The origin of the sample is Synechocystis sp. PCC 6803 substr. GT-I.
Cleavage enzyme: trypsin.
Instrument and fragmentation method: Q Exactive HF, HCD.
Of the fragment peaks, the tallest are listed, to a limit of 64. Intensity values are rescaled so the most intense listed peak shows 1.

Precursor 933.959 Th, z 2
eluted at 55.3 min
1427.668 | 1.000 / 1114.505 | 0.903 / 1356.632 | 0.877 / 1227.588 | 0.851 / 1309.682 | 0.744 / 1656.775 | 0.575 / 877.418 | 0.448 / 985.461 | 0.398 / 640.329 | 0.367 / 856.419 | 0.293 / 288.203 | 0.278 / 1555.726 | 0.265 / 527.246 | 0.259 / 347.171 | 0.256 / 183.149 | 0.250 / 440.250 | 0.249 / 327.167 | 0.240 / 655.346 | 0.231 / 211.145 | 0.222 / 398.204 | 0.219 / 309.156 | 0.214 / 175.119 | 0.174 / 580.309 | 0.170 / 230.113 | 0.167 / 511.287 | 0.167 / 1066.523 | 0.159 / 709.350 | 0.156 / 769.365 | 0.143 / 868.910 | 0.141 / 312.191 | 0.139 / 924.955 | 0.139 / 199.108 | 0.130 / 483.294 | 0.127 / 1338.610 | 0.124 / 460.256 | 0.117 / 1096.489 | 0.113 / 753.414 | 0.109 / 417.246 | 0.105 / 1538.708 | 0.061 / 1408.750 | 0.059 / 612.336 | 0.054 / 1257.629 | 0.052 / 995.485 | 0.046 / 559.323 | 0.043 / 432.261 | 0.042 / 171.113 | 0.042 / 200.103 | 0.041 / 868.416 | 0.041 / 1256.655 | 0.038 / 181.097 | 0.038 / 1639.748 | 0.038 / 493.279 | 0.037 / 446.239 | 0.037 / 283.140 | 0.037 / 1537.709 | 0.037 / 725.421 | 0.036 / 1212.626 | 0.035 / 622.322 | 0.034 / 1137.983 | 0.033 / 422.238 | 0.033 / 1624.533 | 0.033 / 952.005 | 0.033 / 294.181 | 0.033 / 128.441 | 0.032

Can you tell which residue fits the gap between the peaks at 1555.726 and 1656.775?
A difference of 101.049 is observed; it matches threonine (T), residue mass 101.048.

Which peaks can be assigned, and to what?
mz,ion
175.119,y1
288.203,y2
417.246,y3
580.309,y4
709.350,y5
856.419,y6
985.461,y7
1114.505,y8
1227.588,y9
1356.632,y10
1427.668,y11
1555.726,y12
1656.775,y13
877.418,y14²⁺
211.145,b2
312.191,b3
440.250,b4
511.287,b5
640.329,b6
753.414,b7
1096.489,y8-H2O
1338.610,y10-H2O
1537.709,y12-H2O
1538.708,y12-NH3
769.365,y12-H2O²⁺
1639.748,y13-NH3
868.416,y14-H2O²⁺
868.910,y14-NH3²⁺
294.181,b3-H2O
422.238,b4-H2O
493.279,b5-H2O
622.322,b6-H2O
183.149,a2
483.294,a5
612.336,a6
725.421,a7
924.955,precursor-H2O²⁺
171.113,internal PT-CO
181.097,internal PT-H2O
199.108,internal PT
200.103,internal QA
230.113,internal TQ
309.156,internal PTQ-H2O
327.167,internal PTQ
398.204,internal PTQA
527.246,internal PTQAE

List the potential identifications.
LPTQAEIEEFEYEIR (99%)